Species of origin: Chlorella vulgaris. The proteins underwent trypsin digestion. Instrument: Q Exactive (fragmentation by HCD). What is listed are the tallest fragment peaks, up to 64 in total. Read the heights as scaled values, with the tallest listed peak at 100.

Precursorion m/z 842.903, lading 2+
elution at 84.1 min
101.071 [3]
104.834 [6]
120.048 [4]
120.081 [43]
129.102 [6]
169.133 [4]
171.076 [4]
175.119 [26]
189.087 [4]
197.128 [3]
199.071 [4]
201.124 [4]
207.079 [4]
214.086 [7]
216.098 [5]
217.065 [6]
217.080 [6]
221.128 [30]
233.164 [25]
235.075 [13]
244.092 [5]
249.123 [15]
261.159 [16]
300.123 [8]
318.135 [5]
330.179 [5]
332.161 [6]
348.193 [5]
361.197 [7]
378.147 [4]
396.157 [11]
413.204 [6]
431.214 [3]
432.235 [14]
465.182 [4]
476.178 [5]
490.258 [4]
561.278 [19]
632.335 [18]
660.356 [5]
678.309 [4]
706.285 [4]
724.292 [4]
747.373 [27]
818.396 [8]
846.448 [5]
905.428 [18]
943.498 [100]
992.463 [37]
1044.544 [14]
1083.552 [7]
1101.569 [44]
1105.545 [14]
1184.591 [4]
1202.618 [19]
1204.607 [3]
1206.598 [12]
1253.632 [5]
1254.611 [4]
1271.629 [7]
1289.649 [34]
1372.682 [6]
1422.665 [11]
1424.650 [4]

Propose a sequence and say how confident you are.
- TFM[+15.9949]STGTPVSVEAWR (confidence 99%)

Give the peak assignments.
  120.08 immonium F
  169.13 int(PV-CO)
  171.08 int(ST-H2O)
  175.12 y1
  189.09 int(ST)
  197.13 int(PV)
  207.08 int(M[+15.9949]S-CO)
  217.07 int(M[+15.9949]S-H2O)
  221.13 a2
  235.08 int(M[+15.9949]S)
  249.12 b2
  332.16 b3-CH4SO
  361.20 y2
  378.15 b3-H2O
  396.16 b3
  432.24 y3
  465.18 b4-H2O
  561.28 y4
  678.31 b7-CH4SO
  724.29 b7-H2O
  747.37 y6
  846.45 y7
  943.50 y8
  1044.54 y9
  1083.55 y10-H2O
  1101.57 y10
  1184.59 y11-H2O
  1202.62 y11
  1271.63 y12-H2O
  1289.65 y12
  1372.68 y13-CH4SO
Likely interfering peptide: FLSETLSSADAATVDR (2+, m/z 841.92): b2 261.16, b3 348.19, y4 490.26, y6 632.34, y8 818.40, y9 905.43, y10 992.46, y11 1105.55, y12 1206.60, y14 1422.67